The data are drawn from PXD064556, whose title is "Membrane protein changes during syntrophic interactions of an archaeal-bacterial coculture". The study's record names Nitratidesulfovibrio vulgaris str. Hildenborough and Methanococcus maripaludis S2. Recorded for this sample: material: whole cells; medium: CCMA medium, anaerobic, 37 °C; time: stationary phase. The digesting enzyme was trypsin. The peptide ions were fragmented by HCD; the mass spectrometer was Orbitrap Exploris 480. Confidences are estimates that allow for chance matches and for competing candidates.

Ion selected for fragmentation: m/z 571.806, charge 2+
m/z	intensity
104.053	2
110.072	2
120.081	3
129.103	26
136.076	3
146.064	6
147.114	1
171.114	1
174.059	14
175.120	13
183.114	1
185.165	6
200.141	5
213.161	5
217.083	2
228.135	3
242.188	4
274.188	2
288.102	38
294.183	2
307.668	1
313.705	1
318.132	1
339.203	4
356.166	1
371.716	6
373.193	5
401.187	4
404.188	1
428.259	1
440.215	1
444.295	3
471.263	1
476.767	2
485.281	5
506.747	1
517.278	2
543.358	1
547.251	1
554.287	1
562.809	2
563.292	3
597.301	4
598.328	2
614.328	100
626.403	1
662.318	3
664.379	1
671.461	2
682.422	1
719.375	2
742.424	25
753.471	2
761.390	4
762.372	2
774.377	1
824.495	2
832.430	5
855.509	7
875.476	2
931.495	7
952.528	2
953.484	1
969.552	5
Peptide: [Acetyl]-MNLKPLNDR (very high)
Elemental formula: C48H83N15O15S
Bonds covered: 7 of 8
From protein: Co-chaperonin GroES (groES, Q72AL5)
Position in protein: 1-9
Neutral mass: 1141.597 Da
Order taken from the database: N7-D8
Peak annotations:
104.053	2	immonium M
110.072	2	n/a
120.081	3	n/a
129.103	26	n/a
136.076	3	n/a
146.064	6	a1
147.114	1	n/a
171.114	1	n/a
174.059	14	b1
175.120	13	y1
183.114	1	n/a
185.165	6	n/a
200.141	5	NL-28 internal
213.161	5	n/a
217.083	2	n/a
228.135	3	NL internal
242.188	4	LK internal
274.188	2	n/a
288.102	38	b2
294.183	2	n/a
307.668	1	y5^2
313.705	1	n/a
318.132	1	n/a
339.203	4	n/a
356.166	1	n/a
371.716	6	y6^2
373.193	5	a3
401.187	4	b3
404.188	1	y3
428.259	1	y7^2
440.215	1	PLND internal
444.295	3	n/a
471.263	1	n/a
476.767	2	y8-17^2
485.281	5	y8^2
506.747	1	n/a
517.278	2	y4
543.358	1	n/a
547.251	1	n/a
554.287	1	n/a
562.809	2	n/a
563.292	3	parent-17^2
597.301	4	y5-17
598.328	2	n/a
614.328	100	y5
626.403	1	n/a
662.318	3	n/a
664.379	1	n/a
671.461	2	n/a
682.422	1	n/a
719.375	2	n/a
742.424	25	y6
753.471	2	n/a
761.390	4	n/a
762.372	2	n/a
774.377	1	n/a
824.495	2	n/a
832.430	5	n/a
855.509	7	y7
875.476	2	n/a
931.495	7	n/a
952.528	2	y8-17
953.484	1	n/a
969.552	5	y8